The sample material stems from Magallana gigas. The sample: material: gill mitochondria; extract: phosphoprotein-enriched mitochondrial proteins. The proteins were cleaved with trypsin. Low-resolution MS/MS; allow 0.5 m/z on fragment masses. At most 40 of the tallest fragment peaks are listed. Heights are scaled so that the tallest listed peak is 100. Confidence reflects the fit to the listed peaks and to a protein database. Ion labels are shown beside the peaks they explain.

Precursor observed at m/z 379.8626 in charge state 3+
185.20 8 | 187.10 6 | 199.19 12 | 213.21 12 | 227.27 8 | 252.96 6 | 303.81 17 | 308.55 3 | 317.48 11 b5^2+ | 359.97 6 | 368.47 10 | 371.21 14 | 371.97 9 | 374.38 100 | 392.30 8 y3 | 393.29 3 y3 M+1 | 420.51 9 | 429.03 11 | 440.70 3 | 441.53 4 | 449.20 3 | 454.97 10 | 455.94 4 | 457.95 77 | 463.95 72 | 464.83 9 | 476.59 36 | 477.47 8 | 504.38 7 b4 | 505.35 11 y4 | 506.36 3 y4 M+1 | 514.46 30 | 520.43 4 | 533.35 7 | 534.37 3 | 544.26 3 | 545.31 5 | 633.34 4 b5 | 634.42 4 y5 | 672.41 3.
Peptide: ARFEEINMK [highly likely]
Modified residues: none; Error: +1.0 ppm; Share of listed intensity explained: 9%; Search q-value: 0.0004